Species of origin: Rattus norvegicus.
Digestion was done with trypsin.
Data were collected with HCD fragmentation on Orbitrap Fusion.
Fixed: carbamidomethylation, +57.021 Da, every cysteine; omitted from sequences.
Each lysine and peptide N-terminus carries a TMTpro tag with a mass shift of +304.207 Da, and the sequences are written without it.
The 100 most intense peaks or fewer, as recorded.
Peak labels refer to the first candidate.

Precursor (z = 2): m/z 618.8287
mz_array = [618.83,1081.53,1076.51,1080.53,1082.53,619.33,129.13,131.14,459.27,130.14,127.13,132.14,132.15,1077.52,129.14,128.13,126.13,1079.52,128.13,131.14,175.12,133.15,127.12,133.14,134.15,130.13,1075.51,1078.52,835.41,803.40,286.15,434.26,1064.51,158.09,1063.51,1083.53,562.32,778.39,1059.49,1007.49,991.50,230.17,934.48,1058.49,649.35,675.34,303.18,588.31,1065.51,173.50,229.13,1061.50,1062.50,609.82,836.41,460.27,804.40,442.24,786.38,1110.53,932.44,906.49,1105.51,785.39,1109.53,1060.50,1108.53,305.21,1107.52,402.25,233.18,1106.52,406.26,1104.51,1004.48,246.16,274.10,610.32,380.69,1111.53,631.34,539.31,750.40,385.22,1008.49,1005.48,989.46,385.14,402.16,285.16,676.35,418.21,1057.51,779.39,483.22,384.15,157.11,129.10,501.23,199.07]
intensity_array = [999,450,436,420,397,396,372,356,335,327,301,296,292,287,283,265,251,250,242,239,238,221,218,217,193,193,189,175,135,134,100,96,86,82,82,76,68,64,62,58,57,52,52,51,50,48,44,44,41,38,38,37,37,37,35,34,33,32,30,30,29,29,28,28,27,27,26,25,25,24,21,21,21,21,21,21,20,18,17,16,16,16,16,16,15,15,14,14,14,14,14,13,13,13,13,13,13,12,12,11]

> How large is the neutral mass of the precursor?
By the relation M = (m/z − 1.00728) × 2, M is 1235.643 Da.

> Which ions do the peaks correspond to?
126.13 reporter ion | 127.12 reporter ion | 127.13 reporter ion | 128.13 reporter ion | 128.13 reporter ion | 129.13 reporter ion | 129.14 reporter ion | 130.13 reporter ion | 130.14 reporter ion | 131.14 reporter ion | 131.14 reporter ion | 132.14 reporter ion | 132.15 reporter ion | 133.14 reporter ion | 133.15 reporter ion | 134.15 reporter ion | 157.11 y1-H2O | 158.09 y1-NH3 | 175.12 y1 | 229.13 y2-NH3 | 246.16 y2 | 274.10 int(SEG) | 285.16 int(GVGA) | 286.15 y3-NH3 | 303.18 y3 | 305.21 whole tag | 385.22 y4-NH3 | 402.16 int(QSEG) | 402.25 y4 | 406.26 a1 | 434.26 b1 | 442.24 y5-NH3 | 459.27 y5 | 460.27 y5 13C | 562.32 b2 | 588.31 y6 | 609.82 p-H2O^2 | 610.32 p-H2O^2 13C | 618.83 p^2 | 619.33 p^2 13C | 631.34 b3-H2O | 649.35 b3 | 675.34 y7 | 676.35 y7 13C | 750.40 a4 | 778.39 b4 | 779.39 b4 13C | 785.39 y8-H2O | 786.38 y8-NH3 | 803.40 y8 | 804.40 y8 13C | 835.41 b5 | 836.41 b5 13C | 906.49 a6 | 934.48 b6 | 991.50 b7

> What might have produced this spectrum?
* EQSEGVGAR, 99%

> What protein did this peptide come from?
Pirin (Pir, Q5M827), residues 15 to 23; it is shared, with other genes numbering 1.

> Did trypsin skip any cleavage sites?
Zero.

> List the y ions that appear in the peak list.
y1, y2, y3, y4, y5, y6, y7 and y8.